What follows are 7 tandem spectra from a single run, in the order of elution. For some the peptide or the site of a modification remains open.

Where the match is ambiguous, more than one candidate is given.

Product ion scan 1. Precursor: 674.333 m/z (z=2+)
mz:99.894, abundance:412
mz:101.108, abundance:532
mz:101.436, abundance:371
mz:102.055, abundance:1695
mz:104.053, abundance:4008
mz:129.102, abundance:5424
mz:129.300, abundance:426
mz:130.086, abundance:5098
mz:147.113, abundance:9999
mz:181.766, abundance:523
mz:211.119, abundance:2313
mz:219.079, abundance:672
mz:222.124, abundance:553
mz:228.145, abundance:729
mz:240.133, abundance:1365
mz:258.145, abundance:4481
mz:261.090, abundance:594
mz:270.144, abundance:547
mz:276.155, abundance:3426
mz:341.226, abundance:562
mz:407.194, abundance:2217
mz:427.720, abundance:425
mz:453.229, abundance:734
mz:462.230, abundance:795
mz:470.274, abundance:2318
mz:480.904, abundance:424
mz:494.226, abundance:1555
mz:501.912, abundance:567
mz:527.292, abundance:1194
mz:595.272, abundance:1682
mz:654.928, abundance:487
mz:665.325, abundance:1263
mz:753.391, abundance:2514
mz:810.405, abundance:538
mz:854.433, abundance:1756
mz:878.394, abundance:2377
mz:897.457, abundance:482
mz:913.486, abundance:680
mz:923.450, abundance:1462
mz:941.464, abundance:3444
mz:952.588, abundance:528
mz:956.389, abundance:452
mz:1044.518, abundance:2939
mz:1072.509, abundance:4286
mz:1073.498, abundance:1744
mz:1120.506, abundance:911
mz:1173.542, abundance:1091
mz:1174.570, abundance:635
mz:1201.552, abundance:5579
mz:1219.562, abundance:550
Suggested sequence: ARLEGPETSMEK (99%)
Precursor neutral mass: 1346.651 Da
Marked peaks:
mz:99.894, abundance:412, label:none
mz:101.108, abundance:532, label:imm(K)
mz:101.436, abundance:371, label:none
mz:102.055, abundance:1695, label:imm(E)
mz:104.053, abundance:4008, label:imm(M)
mz:129.102, abundance:5424, label:y1-H2O
mz:129.300, abundance:426, label:none
mz:130.086, abundance:5098, label:y1-NH3
mz:147.113, abundance:9999, label:y1
mz:181.766, abundance:523, label:none
mz:211.119, abundance:2313, label:b2-NH3
mz:219.079, abundance:672, label:int SM
mz:222.124, abundance:553, label:none
mz:228.145, abundance:729, label:b2
mz:240.133, abundance:1365, label:none
mz:258.145, abundance:4481, label:y2-H2O
mz:261.090, abundance:594, label:int ME
mz:270.144, abundance:547, label:none
mz:276.155, abundance:3426, label:y2
mz:341.226, abundance:562, label:b3
mz:407.194, abundance:2217, label:y3
mz:427.720, abundance:425, label:b8++
mz:453.229, abundance:734, label:none
mz:462.230, abundance:795, label:b9-H2O++
mz:470.274, abundance:2318, label:b4
mz:480.904, abundance:424, label:none
mz:494.226, abundance:1555, label:y4
mz:501.912, abundance:567, label:none
mz:527.292, abundance:1194, label:b5
mz:595.272, abundance:1682, label:y5
mz:654.928, abundance:487, label:none
mz:665.325, abundance:1263, label:precursor-H2O++
mz:753.391, abundance:2514, label:b7
mz:810.405, abundance:538, label:none
mz:854.433, abundance:1756, label:b8
mz:878.394, abundance:2377, label:y8
mz:897.457, abundance:482, label:none
mz:913.486, abundance:680, label:none
mz:923.450, abundance:1462, label:b9-H2O
mz:941.464, abundance:3444, label:b9
mz:952.588, abundance:528, label:none
mz:956.389, abundance:452, label:none
mz:1044.518, abundance:2939, label:a10
mz:1072.509, abundance:4286, label:b10
mz:1073.498, abundance:1744, label:none
mz:1120.506, abundance:911, label:y10
mz:1173.542, abundance:1091, label:none
mz:1174.570, abundance:635, label:none
mz:1201.552, abundance:5579, label:b11
mz:1219.562, abundance:550, label:none

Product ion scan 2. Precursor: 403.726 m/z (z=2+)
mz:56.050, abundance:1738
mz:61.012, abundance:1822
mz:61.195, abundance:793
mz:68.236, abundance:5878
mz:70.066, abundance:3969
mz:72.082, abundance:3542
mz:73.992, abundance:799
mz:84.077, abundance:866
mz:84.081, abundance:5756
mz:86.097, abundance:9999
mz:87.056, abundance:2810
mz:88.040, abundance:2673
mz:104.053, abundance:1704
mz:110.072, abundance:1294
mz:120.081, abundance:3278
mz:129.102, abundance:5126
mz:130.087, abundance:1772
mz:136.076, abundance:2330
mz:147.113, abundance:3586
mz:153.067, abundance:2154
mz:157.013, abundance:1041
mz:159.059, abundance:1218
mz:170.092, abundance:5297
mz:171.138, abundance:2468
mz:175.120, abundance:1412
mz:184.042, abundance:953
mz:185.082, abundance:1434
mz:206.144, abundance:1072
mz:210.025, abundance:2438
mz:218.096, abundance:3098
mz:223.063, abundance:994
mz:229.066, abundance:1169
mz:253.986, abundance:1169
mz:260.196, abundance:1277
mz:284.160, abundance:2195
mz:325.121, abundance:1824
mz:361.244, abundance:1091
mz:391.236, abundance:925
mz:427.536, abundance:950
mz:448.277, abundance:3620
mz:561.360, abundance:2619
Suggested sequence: NMLSTIK (98%)
Precursor neutral mass: 805.437 Da
Marked peaks:
mz:56.050, abundance:1738, label:none
mz:61.012, abundance:1822, label:none
mz:61.195, abundance:793, label:none
mz:68.236, abundance:5878, label:none
mz:70.066, abundance:3969, label:none
mz:72.082, abundance:3542, label:none
mz:73.992, abundance:799, label:none
mz:84.077, abundance:866, label:none
mz:84.081, abundance:5756, label:imm(K-NH3)
mz:86.097, abundance:9999, label:imm(L/I)
mz:87.056, abundance:2810, label:a1
mz:88.040, abundance:2673, label:none
mz:104.053, abundance:1704, label:imm(M)
mz:110.072, abundance:1294, label:none
mz:120.081, abundance:3278, label:none
mz:129.102, abundance:5126, label:y1-H2O
mz:130.087, abundance:1772, label:y1-NH3
mz:136.076, abundance:2330, label:none
mz:147.113, abundance:3586, label:y1
mz:153.067, abundance:2154, label:none
mz:157.013, abundance:1041, label:none
mz:159.059, abundance:1218, label:none
mz:170.092, abundance:5297, label:none
mz:171.138, abundance:2468, label:none
mz:175.120, abundance:1412, label:none
mz:184.042, abundance:953, label:none
mz:185.082, abundance:1434, label:none
mz:206.144, abundance:1072, label:none
mz:210.025, abundance:2438, label:none
mz:218.096, abundance:3098, label:a2
mz:223.063, abundance:994, label:none
mz:229.066, abundance:1169, label:b2-NH3
mz:253.986, abundance:1169, label:none
mz:260.196, abundance:1277, label:y2
mz:284.160, abundance:2195, label:none
mz:325.121, abundance:1824, label:none
mz:361.244, abundance:1091, label:y3
mz:391.236, abundance:925, label:none
mz:427.536, abundance:950, label:none
mz:448.277, abundance:3620, label:y4
mz:561.360, abundance:2619, label:y5

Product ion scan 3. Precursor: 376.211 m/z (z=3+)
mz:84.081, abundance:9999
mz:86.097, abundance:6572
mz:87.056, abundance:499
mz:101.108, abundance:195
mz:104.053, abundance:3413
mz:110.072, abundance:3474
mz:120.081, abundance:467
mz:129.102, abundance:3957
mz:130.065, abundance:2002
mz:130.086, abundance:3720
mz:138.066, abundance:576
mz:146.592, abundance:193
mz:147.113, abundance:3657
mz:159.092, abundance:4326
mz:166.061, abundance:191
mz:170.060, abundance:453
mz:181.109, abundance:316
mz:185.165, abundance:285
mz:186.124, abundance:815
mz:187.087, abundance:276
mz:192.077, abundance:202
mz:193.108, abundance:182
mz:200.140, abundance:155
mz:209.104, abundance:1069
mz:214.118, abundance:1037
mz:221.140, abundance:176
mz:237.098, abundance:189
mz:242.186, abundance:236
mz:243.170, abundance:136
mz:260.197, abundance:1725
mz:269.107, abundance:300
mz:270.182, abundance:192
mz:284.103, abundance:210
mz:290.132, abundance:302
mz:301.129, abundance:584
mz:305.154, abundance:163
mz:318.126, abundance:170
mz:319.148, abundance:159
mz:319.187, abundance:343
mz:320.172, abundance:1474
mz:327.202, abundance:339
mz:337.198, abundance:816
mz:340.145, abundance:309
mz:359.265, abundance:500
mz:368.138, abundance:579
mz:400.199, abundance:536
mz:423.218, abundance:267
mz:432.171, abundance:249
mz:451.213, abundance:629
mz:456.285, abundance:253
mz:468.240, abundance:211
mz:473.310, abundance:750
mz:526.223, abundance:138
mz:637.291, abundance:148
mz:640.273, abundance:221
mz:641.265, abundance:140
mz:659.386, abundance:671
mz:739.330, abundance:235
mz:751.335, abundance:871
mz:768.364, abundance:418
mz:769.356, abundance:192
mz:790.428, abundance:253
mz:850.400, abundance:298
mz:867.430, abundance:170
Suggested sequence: KAHMWNVIK (99%)
Precursor neutral mass: 1125.611 Da
Marked peaks:
mz:84.081, abundance:9999, label:imm(K-NH3)
mz:86.097, abundance:6572, label:imm(L/I)
mz:87.056, abundance:499, label:imm(N)
mz:101.108, abundance:195, label:a1
mz:104.053, abundance:3413, label:imm(M)
mz:110.072, abundance:3474, label:imm(H)
mz:120.081, abundance:467, label:none
mz:129.102, abundance:3957, label:y1-H2O
mz:130.065, abundance:2002, label:none
mz:130.086, abundance:3720, label:y1-NH3
mz:138.066, abundance:576, label:none
mz:146.592, abundance:193, label:none
mz:147.113, abundance:3657, label:y1
mz:159.092, abundance:4326, label:imm(W)
mz:166.061, abundance:191, label:none
mz:170.060, abundance:453, label:none
mz:181.109, abundance:316, label:int AH-CO
mz:185.165, abundance:285, label:none
mz:186.124, abundance:815, label:int NV-CO
mz:187.087, abundance:276, label:none
mz:192.077, abundance:202, label:none
mz:193.108, abundance:182, label:none
mz:200.140, abundance:155, label:b2
mz:209.104, abundance:1069, label:int AH
mz:214.118, abundance:1037, label:int NV
mz:221.140, abundance:176, label:none
mz:237.098, abundance:189, label:none
mz:242.186, abundance:236, label:y2-H2O
mz:243.170, abundance:136, label:y2-NH3
mz:260.197, abundance:1725, label:y2
mz:269.107, abundance:300, label:int HM
mz:270.182, abundance:192, label:none
mz:284.103, abundance:210, label:none
mz:290.132, abundance:302, label:int MW-CO
mz:301.129, abundance:584, label:int WN
mz:305.154, abundance:163, label:none
mz:318.126, abundance:170, label:int MW
mz:319.148, abundance:159, label:b5-NH3++
mz:319.187, abundance:343, label:b3-H2O
mz:320.172, abundance:1474, label:b3-NH3
mz:327.202, abundance:339, label:int NVI
mz:337.198, abundance:816, label:b3
mz:340.145, abundance:309, label:int AHM
mz:359.265, abundance:500, label:y3
mz:368.138, abundance:579, label:none
mz:400.199, abundance:536, label:int WNV
mz:423.218, abundance:267, label:none
mz:432.171, abundance:249, label:int MWN
mz:451.213, abundance:629, label:b4-NH3
mz:456.285, abundance:253, label:y4-NH3
mz:468.240, abundance:211, label:b4
mz:473.310, abundance:750, label:y4
mz:526.223, abundance:138, label:int AHMW
mz:637.291, abundance:148, label:b5-NH3
mz:640.273, abundance:221, label:none
mz:641.265, abundance:140, label:none
mz:659.386, abundance:671, label:y5
mz:739.330, abundance:235, label:none
mz:751.335, abundance:871, label:b6-NH3
mz:768.364, abundance:418, label:b6
mz:769.356, abundance:192, label:none
mz:790.428, abundance:253, label:y6
mz:850.400, abundance:298, label:b7-NH3
mz:867.430, abundance:170, label:b7

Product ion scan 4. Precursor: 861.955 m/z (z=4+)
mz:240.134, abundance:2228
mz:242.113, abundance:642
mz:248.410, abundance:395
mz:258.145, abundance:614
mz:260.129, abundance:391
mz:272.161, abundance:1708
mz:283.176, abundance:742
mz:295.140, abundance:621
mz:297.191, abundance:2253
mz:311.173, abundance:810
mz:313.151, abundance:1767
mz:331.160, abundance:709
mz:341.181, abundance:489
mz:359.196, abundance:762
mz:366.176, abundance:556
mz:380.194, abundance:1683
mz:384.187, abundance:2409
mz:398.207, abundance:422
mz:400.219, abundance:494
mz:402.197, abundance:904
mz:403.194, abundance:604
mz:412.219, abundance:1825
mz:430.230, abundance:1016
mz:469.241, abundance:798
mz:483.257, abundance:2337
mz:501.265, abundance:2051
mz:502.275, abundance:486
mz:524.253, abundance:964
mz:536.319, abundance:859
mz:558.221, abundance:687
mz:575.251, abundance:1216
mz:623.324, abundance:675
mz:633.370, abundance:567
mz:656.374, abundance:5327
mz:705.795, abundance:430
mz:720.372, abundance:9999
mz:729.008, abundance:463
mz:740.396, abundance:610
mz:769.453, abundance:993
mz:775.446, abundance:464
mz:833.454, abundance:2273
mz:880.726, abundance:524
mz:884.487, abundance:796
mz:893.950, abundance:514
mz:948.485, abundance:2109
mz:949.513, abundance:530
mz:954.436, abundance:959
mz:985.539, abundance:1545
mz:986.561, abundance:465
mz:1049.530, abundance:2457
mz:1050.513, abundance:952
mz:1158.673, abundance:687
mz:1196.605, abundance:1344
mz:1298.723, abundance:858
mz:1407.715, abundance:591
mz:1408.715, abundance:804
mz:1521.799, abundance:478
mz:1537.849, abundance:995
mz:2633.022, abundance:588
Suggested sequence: TAVSAAPAAPAKPAPAKGTPPANPNFTDIPVTTM[+15.9949]R (90%)
Precursor neutral mass: 3443.791 Da
Marked peaks:
mz:240.134, abundance:2228, label:int AAP
mz:242.113, abundance:642, label:none
mz:248.410, abundance:395, label:none
mz:258.145, abundance:614, label:int AVS
mz:260.129, abundance:391, label:none
mz:272.161, abundance:1708, label:b3
mz:283.176, abundance:742, label:none
mz:295.140, abundance:621, label:none
mz:297.191, abundance:2253, label:int PAK
mz:311.173, abundance:810, label:int AAPA
mz:313.151, abundance:1767, label:none
mz:331.160, abundance:709, label:none
mz:341.181, abundance:489, label:b4-H2O
mz:359.196, abundance:762, label:b4
mz:366.176, abundance:556, label:none
mz:380.194, abundance:1683, label:int PPAN
mz:384.187, abundance:2409, label:none
mz:398.207, abundance:422, label:none
mz:400.219, abundance:494, label:none
mz:402.197, abundance:904, label:none
mz:403.194, abundance:604, label:none
mz:412.219, abundance:1825, label:b5-H2O
mz:430.230, abundance:1016, label:b5
mz:469.241, abundance:798, label:none
mz:483.257, abundance:2337, label:b6-H2O
mz:501.265, abundance:2051, label:b6
mz:502.275, abundance:486, label:none
mz:524.253, abundance:964, label:y4
mz:536.319, abundance:859, label:int PAAPAK
mz:558.221, abundance:687, label:none
mz:575.251, abundance:1216, label:int PNFTD
mz:623.324, abundance:675, label:y5
mz:633.370, abundance:567, label:none
mz:656.374, abundance:5327, label:y6-CH4SO
mz:705.795, abundance:430, label:none
mz:720.372, abundance:9999, label:y6
mz:729.008, abundance:463, label:none
mz:740.396, abundance:610, label:b9
mz:769.453, abundance:993, label:y7-CH4SO
mz:775.446, abundance:464, label:none
mz:833.454, abundance:2273, label:y7
mz:880.726, abundance:524, label:none
mz:884.487, abundance:796, label:y8-CH4SO
mz:893.950, abundance:514, label:y16++
mz:948.485, abundance:2109, label:y8
mz:949.513, abundance:530, label:none
mz:954.436, abundance:959, label:none
mz:985.539, abundance:1545, label:y9-CH4SO
mz:986.561, abundance:465, label:none
mz:1049.530, abundance:2457, label:y9
mz:1050.513, abundance:952, label:none
mz:1158.673, abundance:687, label:none
mz:1196.605, abundance:1344, label:y10
mz:1298.723, abundance:858, label:none
mz:1407.715, abundance:591, label:y12
mz:1408.715, abundance:804, label:y12 isotope
mz:1521.799, abundance:478, label:none
mz:1537.849, abundance:995, label:none
mz:2633.022, abundance:588, label:none

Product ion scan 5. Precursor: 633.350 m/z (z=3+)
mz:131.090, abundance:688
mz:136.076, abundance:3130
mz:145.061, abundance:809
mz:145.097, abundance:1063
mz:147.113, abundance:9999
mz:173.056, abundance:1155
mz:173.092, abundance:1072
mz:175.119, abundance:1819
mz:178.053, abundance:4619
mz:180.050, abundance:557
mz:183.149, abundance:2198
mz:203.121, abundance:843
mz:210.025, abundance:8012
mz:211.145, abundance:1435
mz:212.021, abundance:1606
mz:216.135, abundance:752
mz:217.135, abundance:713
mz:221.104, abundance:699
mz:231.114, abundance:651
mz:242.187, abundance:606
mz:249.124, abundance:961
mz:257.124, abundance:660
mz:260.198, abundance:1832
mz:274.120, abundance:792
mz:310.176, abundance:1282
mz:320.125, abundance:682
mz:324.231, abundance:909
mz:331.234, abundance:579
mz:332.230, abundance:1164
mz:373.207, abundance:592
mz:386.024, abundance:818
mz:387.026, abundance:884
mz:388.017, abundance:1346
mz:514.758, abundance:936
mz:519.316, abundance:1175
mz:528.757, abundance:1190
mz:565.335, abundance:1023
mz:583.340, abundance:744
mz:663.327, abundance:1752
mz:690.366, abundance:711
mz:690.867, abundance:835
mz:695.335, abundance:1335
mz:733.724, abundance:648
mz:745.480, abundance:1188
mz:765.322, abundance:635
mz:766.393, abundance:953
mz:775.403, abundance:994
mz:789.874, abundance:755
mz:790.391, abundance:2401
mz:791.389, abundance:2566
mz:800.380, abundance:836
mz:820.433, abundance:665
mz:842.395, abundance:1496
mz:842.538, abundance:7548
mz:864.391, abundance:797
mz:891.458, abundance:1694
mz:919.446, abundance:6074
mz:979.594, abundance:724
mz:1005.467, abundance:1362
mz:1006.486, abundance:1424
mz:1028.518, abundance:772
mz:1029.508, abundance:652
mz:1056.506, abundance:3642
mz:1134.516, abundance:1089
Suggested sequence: VMRFEQQHPLLSTALK (99%)
Precursor neutral mass: 1897.028 Da
Marked peaks:
mz:131.090, abundance:688, label:none
mz:136.076, abundance:3130, label:none
mz:145.061, abundance:809, label:none
mz:145.097, abundance:1063, label:int TA-CO
mz:147.113, abundance:9999, label:y1
mz:173.056, abundance:1155, label:none
mz:173.092, abundance:1072, label:int TA
mz:175.119, abundance:1819, label:none
mz:178.053, abundance:4619, label:none
mz:180.050, abundance:557, label:none
mz:183.149, abundance:2198, label:int PL-CO
mz:203.121, abundance:843, label:a2
mz:210.025, abundance:8012, label:none
mz:211.145, abundance:1435, label:int PL
mz:212.021, abundance:1606, label:none
mz:216.135, abundance:752, label:none
mz:217.135, abundance:713, label:none
mz:221.104, abundance:699, label:none
mz:231.114, abundance:651, label:b2
mz:242.187, abundance:606, label:y2-H2O
mz:249.124, abundance:961, label:none
mz:257.124, abundance:660, label:int QQ
mz:260.198, abundance:1832, label:y2
mz:274.120, abundance:792, label:none
mz:310.176, abundance:1282, label:none
mz:320.125, abundance:682, label:none
mz:324.231, abundance:909, label:int PLL
mz:331.234, abundance:579, label:y3
mz:332.230, abundance:1164, label:none
mz:373.207, abundance:592, label:int LSTA
mz:386.024, abundance:818, label:none
mz:387.026, abundance:884, label:none
mz:388.017, abundance:1346, label:none
mz:514.758, abundance:936, label:none
mz:519.316, abundance:1175, label:y5
mz:528.757, abundance:1190, label:b8++
mz:565.335, abundance:1023, label:none
mz:583.340, abundance:744, label:none
mz:663.327, abundance:1752, label:b5
mz:690.366, abundance:711, label:b11++
mz:690.867, abundance:835, label:b11++ isotope
mz:695.335, abundance:1335, label:none
mz:733.724, abundance:648, label:none
mz:745.480, abundance:1188, label:y7
mz:765.322, abundance:635, label:none
mz:766.393, abundance:953, label:none
mz:775.403, abundance:994, label:b13-H2O++
mz:789.874, abundance:755, label:none
mz:790.391, abundance:2401, label:none
mz:791.389, abundance:2566, label:b6
mz:800.380, abundance:836, label:none
mz:820.433, abundance:665, label:none
mz:842.395, abundance:1496, label:none
mz:842.538, abundance:7548, label:y8
mz:864.391, abundance:797, label:none
mz:891.458, abundance:1694, label:none
mz:919.446, abundance:6074, label:b7
mz:979.594, abundance:724, label:y9
mz:1005.467, abundance:1362, label:none
mz:1006.486, abundance:1424, label:none
mz:1028.518, abundance:772, label:none
mz:1029.508, abundance:652, label:none
mz:1056.506, abundance:3642, label:b8
mz:1134.516, abundance:1089, label:none

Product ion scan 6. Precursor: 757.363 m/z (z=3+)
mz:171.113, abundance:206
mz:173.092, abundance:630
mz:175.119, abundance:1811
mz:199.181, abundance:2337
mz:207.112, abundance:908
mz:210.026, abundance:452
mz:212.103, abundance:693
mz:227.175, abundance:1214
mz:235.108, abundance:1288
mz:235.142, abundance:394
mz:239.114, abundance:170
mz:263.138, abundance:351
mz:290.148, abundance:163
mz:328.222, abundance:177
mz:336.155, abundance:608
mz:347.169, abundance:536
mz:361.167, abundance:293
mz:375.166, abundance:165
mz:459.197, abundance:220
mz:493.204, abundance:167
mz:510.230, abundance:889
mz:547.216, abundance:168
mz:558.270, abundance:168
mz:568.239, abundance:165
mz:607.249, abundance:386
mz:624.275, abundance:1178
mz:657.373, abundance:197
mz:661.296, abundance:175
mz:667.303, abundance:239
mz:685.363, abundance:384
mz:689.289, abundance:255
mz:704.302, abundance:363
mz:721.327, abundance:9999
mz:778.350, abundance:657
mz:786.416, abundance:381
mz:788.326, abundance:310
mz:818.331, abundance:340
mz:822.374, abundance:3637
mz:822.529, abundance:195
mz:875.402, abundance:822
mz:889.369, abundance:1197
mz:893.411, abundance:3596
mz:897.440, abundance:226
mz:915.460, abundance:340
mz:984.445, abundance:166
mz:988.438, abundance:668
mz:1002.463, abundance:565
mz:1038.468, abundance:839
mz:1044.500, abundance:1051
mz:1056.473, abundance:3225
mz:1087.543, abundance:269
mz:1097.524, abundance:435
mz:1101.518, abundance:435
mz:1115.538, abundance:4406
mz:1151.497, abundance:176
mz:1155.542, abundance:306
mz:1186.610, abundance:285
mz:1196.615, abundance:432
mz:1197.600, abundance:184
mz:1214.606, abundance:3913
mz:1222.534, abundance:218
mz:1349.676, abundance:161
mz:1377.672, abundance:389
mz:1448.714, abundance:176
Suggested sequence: LLTGYHTEEAVYATPNYGDR (99%)
Precursor neutral mass: 2269.067 Da
Marked peaks:
mz:171.113, abundance:206, label:int AV
mz:173.092, abundance:630, label:int AT
mz:175.119, abundance:1811, label:y1
mz:199.181, abundance:2337, label:a2
mz:207.112, abundance:908, label:int YA-CO
mz:210.026, abundance:452, label:none
mz:212.103, abundance:693, label:int PN
mz:227.175, abundance:1214, label:b2
mz:235.108, abundance:1288, label:int YA
mz:235.142, abundance:394, label:int VY-CO
mz:239.114, abundance:170, label:int HT
mz:263.138, abundance:351, label:int VY
mz:290.148, abundance:163, label:y2
mz:328.222, abundance:177, label:b3
mz:336.155, abundance:608, label:int YAT
mz:347.169, abundance:536, label:y3
mz:361.167, abundance:293, label:y6++
mz:375.166, abundance:165, label:int PNY
mz:459.197, abundance:220, label:int TGYH
mz:493.204, abundance:167, label:y4-NH3
mz:510.230, abundance:889, label:y4
mz:547.216, abundance:168, label:int PNYGD
mz:558.270, abundance:168, label:b10++
mz:568.239, abundance:165, label:none
mz:607.249, abundance:386, label:y5-NH3
mz:624.275, abundance:1178, label:y5
mz:657.373, abundance:197, label:a6
mz:661.296, abundance:175, label:none
mz:667.303, abundance:239, label:none
mz:685.363, abundance:384, label:b6
mz:689.289, abundance:255, label:none
mz:704.302, abundance:363, label:y6-NH3
mz:721.327, abundance:9999, label:y6
mz:778.350, abundance:657, label:none
mz:786.416, abundance:381, label:b7
mz:788.326, abundance:310, label:none
mz:818.331, abundance:340, label:none
mz:822.374, abundance:3637, label:y7
mz:822.529, abundance:195, label:none
mz:875.402, abundance:822, label:y8-H2O
mz:889.369, abundance:1197, label:none
mz:893.411, abundance:3596, label:y8
mz:897.440, abundance:226, label:b8-H2O
mz:915.460, abundance:340, label:b8
mz:984.445, abundance:166, label:none
mz:988.438, abundance:668, label:none
mz:1002.463, abundance:565, label:none
mz:1038.468, abundance:839, label:y9-H2O
mz:1044.500, abundance:1051, label:b9
mz:1056.473, abundance:3225, label:y9
mz:1087.543, abundance:269, label:a10
mz:1097.524, abundance:435, label:b10-H2O
mz:1101.518, abundance:435, label:none
mz:1115.538, abundance:4406, label:b10
mz:1151.497, abundance:176, label:none
mz:1155.542, abundance:306, label:y10
mz:1186.610, abundance:285, label:a11
mz:1196.615, abundance:432, label:none
mz:1197.600, abundance:184, label:none
mz:1214.606, abundance:3913, label:b11
mz:1222.534, abundance:218, label:none
mz:1349.676, abundance:161, label:a12
mz:1377.672, abundance:389, label:b12
mz:1448.714, abundance:176, label:b13

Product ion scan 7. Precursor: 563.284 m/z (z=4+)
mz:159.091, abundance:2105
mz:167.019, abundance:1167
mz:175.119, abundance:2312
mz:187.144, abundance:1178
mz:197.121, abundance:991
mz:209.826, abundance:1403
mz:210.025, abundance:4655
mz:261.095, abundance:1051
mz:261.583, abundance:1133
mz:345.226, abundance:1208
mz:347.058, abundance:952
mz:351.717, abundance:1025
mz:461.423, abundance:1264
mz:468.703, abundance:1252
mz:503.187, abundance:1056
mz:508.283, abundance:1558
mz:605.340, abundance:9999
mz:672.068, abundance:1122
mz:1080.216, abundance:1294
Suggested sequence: NGHRVTHDLIHSYDPYIGR (60%)
Precursor neutral mass: 2249.107 Da
Marked peaks:
mz:159.091, abundance:2105, label:none
mz:167.019, abundance:1167, label:none
mz:175.119, abundance:2312, label:y1
mz:187.144, abundance:1178, label:none
mz:197.121, abundance:991, label:none
mz:209.826, abundance:1403, label:none
mz:210.025, abundance:4655, label:none
mz:261.095, abundance:1051, label:none
mz:261.583, abundance:1133, label:none
mz:345.226, abundance:1208, label:y3
mz:347.058, abundance:952, label:none
mz:351.717, abundance:1025, label:none
mz:461.423, abundance:1264, label:none
mz:468.703, abundance:1252, label:none
mz:503.187, abundance:1056, label:int HSYD
mz:508.283, abundance:1558, label:y4
mz:605.340, abundance:9999, label:y5
mz:672.068, abundance:1122, label:none
mz:1080.216, abundance:1294, label:none

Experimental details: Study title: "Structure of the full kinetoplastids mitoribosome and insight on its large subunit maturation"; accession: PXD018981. The study covers Leishmania tarentolae and Trypanosoma cruzi cruzi. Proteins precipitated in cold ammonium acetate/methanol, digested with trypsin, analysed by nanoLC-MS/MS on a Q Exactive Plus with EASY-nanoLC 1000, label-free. The peptides result from digestion with trypsin.